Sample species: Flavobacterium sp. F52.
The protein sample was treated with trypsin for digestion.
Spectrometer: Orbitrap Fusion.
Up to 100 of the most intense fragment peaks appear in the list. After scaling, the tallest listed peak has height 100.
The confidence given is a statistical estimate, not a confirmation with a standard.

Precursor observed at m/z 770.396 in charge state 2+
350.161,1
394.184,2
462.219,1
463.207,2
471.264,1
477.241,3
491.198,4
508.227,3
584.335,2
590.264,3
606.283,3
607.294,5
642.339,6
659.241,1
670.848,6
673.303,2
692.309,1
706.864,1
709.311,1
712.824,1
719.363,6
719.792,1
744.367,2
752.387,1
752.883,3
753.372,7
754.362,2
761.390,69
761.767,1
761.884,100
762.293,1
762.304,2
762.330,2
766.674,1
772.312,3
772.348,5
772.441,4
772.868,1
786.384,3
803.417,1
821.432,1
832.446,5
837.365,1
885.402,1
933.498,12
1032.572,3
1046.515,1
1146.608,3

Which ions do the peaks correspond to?
394.18 -> b4 | 477.24 -> y4 | 491.20 -> b5-NH3 | 508.23 -> b5 | 590.26 -> b6-NH3 | 606.28 -> y5 | 607.29 -> b6 | 642.34 -> y11(2+) | 670.85 -> y12(2+) | 719.36 -> y6 | 761.39 -> precursor-H2O(2+) | 761.88 -> precursor-NH3(2+) | 803.42 -> b8-H2O | 821.43 -> b8 | 832.45 -> y7 | 933.50 -> y8 | 1032.57 -> y9 | 1046.52 -> b10-NH3 | 1146.61 -> y10

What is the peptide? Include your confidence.
QAGHNVTIIESNTR (very strong, 99%)

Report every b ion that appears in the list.
b4, b5, b6 and b8.

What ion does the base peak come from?
The peak at m/z 761.884 is the ion precursor-NH3(2+), which here means the whole peptide after loss of ammonia.

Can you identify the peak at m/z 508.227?
mz=508.227; ion=b5; description=the first 5 residues (QAGHN), charge 1+

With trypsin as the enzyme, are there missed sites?
None present.